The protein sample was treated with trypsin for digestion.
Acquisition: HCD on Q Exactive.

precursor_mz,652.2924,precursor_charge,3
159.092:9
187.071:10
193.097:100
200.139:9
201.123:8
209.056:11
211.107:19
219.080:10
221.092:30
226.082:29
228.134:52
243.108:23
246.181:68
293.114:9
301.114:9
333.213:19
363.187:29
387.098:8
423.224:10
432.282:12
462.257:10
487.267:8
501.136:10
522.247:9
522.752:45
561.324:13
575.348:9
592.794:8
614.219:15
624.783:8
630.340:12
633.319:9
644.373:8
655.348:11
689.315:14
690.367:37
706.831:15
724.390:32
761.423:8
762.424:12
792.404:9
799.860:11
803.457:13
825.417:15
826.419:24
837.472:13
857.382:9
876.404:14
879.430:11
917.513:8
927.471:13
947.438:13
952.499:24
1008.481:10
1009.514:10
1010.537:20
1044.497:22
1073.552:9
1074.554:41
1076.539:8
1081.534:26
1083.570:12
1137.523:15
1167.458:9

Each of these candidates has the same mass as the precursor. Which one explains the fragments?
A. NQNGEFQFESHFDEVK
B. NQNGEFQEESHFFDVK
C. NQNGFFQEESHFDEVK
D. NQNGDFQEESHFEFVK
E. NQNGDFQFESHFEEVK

Candidate B. Matched b and y fragment ions: 5 for A, 9 for B, 3 for C, 3 for D and 4 for E.

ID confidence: 0.99
Labelled peaks:
| m/z | ion |
|---|---|
| 246.181 | y2 |
| 226.082 | b2-NH3 |
| 243.108 | b2 |
| 1137.523 | y9 |
| 706.831 | y11(2+) |
| 655.348 | y5 |
| 879.430 | y7 |
| 799.860 | y13(2+) |
| 1008.481 | y8 |
| 792.404 | y6 |
| 624.783 | y10-NH3(2+) |